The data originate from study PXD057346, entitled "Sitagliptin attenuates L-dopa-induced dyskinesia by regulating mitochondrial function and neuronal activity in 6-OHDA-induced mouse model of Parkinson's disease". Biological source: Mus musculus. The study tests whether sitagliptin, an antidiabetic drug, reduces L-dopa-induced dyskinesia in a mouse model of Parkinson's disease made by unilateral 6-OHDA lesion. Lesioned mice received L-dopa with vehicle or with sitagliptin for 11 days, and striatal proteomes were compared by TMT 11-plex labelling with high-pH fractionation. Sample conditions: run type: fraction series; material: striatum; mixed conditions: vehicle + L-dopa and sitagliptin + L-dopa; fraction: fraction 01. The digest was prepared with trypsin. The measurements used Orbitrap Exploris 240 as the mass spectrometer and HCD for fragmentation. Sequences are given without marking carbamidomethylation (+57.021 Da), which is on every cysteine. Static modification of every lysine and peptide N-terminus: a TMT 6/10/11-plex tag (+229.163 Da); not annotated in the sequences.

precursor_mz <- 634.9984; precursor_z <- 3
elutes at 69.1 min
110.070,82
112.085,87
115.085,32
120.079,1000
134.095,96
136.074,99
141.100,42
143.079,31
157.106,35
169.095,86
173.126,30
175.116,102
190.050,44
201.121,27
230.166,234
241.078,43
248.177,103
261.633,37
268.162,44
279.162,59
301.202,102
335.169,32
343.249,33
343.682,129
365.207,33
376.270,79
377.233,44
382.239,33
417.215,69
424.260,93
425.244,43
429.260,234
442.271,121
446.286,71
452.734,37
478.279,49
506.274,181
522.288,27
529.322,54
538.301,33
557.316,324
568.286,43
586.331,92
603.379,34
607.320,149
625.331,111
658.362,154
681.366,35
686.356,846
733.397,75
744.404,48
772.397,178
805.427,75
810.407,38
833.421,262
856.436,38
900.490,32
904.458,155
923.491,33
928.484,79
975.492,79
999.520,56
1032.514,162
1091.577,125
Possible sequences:
1. AQQEFAAGVFS[-18.0106]NPAVR | 0.80
Observed mass: 1901.973 Da
Labelled peaks:
110.070,82 = ?
112.085,87 = immonium R-NH3
115.085,32 = int AA-CO
120.079,1000 = immonium F
134.095,96 = ?
136.074,99 = ?
141.100,42 = int PA-CO
143.079,31 = int AA
157.106,35 = y1-H2O
169.095,86 = int PA
173.126,30 = ?
175.116,102 = y1
190.050,44 = ?
201.121,27 = ?
230.166,234 = tag ion
241.078,43 = ?
248.177,103 = ?
261.633,37 = ?
268.162,44 = int PAV
279.162,59 = ?
301.202,102 = b1
335.169,32 = ?
343.249,33 = ?
343.682,129 = ?
365.207,33 = ?
376.270,79 = ?
377.233,44 = ?
382.239,33 = ?
417.215,69 = ?
424.260,93 = y4-H2O
425.244,43 = y4-NH3
429.260,234 = b2
442.271,121 = y4
446.286,71 = ?
452.734,37 = ?
478.279,49 = ?
506.274,181 = ?
522.288,27 = ?
529.322,54 = a3
538.301,33 = ?
557.316,324 = b3
568.286,43 = ?
586.331,92 = ?
603.379,34 = ?
607.320,149 = y6-H2O
625.331,111 = y6
658.362,154 = a4
681.366,35 = ?
686.356,846 = b4
733.397,75 = ?
744.404,48 = ?
772.397,178 = y7
805.427,75 = a5
810.407,38 = ?
833.421,262 = b5
856.436,38 = ?
900.490,32 = ?
904.458,155 = b6
923.491,33 = ?
928.484,79 = y9
975.492,79 = b7
999.520,56 = y10
1032.514,162 = b8
1091.577,125 = ?